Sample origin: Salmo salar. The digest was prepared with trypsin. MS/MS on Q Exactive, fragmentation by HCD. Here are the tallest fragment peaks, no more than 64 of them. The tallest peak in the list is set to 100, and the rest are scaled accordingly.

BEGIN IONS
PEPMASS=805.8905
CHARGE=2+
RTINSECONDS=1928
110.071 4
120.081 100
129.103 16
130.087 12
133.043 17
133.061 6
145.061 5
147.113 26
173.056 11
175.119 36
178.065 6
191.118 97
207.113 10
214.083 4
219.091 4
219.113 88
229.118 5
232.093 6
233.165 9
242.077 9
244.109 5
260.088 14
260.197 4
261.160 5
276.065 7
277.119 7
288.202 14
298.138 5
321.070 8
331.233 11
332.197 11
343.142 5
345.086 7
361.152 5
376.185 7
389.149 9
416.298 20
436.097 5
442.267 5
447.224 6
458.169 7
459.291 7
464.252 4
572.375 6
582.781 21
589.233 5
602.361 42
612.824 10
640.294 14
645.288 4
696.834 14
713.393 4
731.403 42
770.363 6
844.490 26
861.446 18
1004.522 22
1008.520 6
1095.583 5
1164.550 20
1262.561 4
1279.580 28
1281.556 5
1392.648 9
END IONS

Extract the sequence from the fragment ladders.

The precursor has m/z 805.8905 and charge 2+, which gives a neutral mass of 1609.766 Da.

Here is the y series, read from the C-terminus and starting from water plus a proton (19.018):
y1 175.119: +156.101 = R
y2 288.202: +113.083 = L/I
y3 416.298: +128.096 = K
y? 602.361: +186.063 = a gap that could be W, or A + D, or E + G
y? 731.403: +129.042 = E
y? 844.490: +113.087 = L/I
y? 1004.522: +160.032 = C(+57.02)
y? 1164.550: +160.028 = C(+57.02)
y? 1279.580: +115.030 = D
y? 1392.648: +113.068 = L/I
MH+ minus the last y ion: 218.13 = a gap that this step does not resolve

The b ladder begins at 1.007 (a proton) and is read from the N-terminus:
b2 219.113: +218.106 = a gap that could be A + F
b3 332.197: +113.084 = L/I
b4 447.224: +115.027 = D

Together the steps give [218.106 Da]LDC(cam)C(cam)LE[186.063 Da]KLR, with each open stretch written as its mass. Any L could be I.

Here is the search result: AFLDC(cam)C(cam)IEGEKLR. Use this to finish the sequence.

The gap of 218.106 is AF, calculated 218.106.
The gap of 186.063 is GE, calculated 186.064.
The peptide's calculated mass is 1609.759 Da.

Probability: 99%
Matched peaks:
mz,ion
175.119,y1
288.202,y2
416.298,y3
602.361,y5
731.403,y6
844.490,y7
1004.522,y8
1164.550,y9
582.781,y9(2+)
1279.580,y10
640.294,y10(2+)
1392.648,y11
696.834,y11(2+)
770.363,y12(2+)
219.113,b2
332.197,b3
447.224,b4
713.393,y6-18
1262.561,y10-17
191.118,a2
229.118,internal LD
233.165,internal FL-28
261.160,internal FL
276.065,internal DC(cam)
321.070,internal C(cam)C(cam)
376.185,internal FLD
389.149,internal LDC(cam)
436.097,internal DC(cam)C(cam)
120.081,imm. F
133.043,imm. C(cam)